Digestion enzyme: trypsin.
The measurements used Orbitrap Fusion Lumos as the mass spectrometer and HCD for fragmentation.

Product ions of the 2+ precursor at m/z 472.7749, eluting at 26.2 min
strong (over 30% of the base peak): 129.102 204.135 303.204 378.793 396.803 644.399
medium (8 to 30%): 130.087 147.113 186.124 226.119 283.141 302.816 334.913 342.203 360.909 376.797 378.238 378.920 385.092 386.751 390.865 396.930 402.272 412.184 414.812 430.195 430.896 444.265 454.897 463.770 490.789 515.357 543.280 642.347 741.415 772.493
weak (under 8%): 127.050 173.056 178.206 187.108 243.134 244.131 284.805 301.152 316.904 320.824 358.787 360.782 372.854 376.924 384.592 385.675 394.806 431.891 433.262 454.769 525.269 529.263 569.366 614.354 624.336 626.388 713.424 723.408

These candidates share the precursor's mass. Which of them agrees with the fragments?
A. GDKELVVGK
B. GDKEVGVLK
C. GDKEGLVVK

Choose A, GDKELVVGK. b and y ions matched: 15 for A, 10 for B and 9 for C.

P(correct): 0.99
Annotation:
| m/z | ion |
|---|---|
| 129.10 | y1-H2O |
| 204.14 | y2 |
| 644.40 | y6 |
| 303.20 | y3 |
| 386.75 | y7++ |
| 515.36 | y5 |
| 642.35 | b6 |
| 147.11 | y1 |
| 402.27 | y4 |
| 430.20 | b4 |
| 186.12 | y2-H2O |
| 543.28 | b5 |
| 412.18 | b4-H2O |
| 378.24 | y7-NH3++ |
| 741.42 | b7 |
| 283.14 | b3-H2O |
| 463.77 | precursor-H2O++ |
| 130.09 | y1-NH3 |
| 772.49 | y7 |
| 342.20 | internal ELV |
| 444.27 | y8++ |
| 614.35 | a6 |
| 626.39 | y6-H2O |
| 624.34 | b6-H2O |
| 301.15 | b3 |
| 173.06 | b2 |
| 244.13 | internal DK |
| 243.13 | internal EL |
| 187.11 | y2-NH3 |
| 525.27 | b5-H2O |
| 713.42 | a7 |
| 723.41 | b7-H2O |